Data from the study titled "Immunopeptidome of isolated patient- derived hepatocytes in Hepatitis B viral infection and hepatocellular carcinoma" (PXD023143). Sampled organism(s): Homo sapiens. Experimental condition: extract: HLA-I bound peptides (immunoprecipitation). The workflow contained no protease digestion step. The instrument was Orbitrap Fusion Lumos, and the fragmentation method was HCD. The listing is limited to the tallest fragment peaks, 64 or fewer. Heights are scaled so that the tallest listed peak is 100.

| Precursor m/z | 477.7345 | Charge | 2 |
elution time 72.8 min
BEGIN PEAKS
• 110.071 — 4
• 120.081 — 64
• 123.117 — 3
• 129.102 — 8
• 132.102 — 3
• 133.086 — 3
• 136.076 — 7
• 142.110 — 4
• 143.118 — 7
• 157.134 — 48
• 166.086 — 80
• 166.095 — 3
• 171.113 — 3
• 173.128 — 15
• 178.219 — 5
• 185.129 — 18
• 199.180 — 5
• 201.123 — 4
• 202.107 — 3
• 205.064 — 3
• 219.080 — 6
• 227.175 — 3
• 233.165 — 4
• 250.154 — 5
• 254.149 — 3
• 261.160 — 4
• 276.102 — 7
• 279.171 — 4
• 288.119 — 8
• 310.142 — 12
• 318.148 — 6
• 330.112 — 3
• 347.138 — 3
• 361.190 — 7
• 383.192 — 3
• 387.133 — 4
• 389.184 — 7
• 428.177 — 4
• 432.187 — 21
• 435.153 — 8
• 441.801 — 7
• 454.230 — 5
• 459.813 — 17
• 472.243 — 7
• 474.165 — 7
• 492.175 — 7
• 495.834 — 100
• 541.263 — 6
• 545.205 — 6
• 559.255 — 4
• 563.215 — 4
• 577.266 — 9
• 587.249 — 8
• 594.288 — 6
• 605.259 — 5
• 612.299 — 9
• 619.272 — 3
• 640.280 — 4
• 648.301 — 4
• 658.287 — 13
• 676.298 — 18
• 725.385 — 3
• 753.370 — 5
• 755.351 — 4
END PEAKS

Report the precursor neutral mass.
The neutral mass is 953.454 Da, from (m/z − 1.00728) × 2.

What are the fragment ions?
  120.081 immonium F
  157.134 a2
  166.086 y1
  185.129 b2
  254.149 b3-H2O
  261.160 y2-H2O
  276.102 int(AM[+15.9949]G)
  279.171 y2
  288.119 int(SEA)
  318.148 int(M[+15.9949]GL)
  383.192 b4-H2O
  389.184 int(AM[+15.9949]GL)
  435.153 int(SEAM[+15.9949])
  454.230 b5-H2O
  472.243 b5
  612.299 b7-CH4SO
  619.272 b6
  648.301 a7
  658.287 b7-H2O
  676.298 b7
  725.385 b8-CH4SO

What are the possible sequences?
ALSEAM[+15.9949]GLF - 99%